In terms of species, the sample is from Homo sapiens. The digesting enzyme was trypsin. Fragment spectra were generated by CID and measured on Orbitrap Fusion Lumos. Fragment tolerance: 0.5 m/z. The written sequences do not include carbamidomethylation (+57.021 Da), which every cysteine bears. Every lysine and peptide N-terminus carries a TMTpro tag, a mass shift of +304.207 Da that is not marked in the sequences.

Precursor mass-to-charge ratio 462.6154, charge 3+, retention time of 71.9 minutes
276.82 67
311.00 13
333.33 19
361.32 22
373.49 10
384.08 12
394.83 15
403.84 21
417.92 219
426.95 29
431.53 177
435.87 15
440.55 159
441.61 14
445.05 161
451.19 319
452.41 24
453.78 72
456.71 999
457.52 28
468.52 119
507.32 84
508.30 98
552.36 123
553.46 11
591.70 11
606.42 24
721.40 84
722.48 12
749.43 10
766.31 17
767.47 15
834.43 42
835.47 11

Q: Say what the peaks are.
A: {"y1 +K": 451.19, "y2 +T": 552.36, "y2++": 276.82, "b3 +LGM": 606.42, "b4 +D": 721.40, "b4++": 361.32, "b5 +L": 834.43, "b5++": 417.92, "b6++ +T": 468.52, "y2 iso1": 553.46, "b4 iso1": 722.48, "b5 iso1": 835.47}

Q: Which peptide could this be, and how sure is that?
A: LGMDLTK (0.99)

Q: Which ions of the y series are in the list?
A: y1 and y2.

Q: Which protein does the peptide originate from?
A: Oxysterol-binding protein-related protein 10 (OSBPL10, Q9BXB5), residues 409 to 415; it is shared, with other genes numbering 1.

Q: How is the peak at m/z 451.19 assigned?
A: Ion: y1. m/z: 451.19. Corresponds to the last residue (K), charge 1+.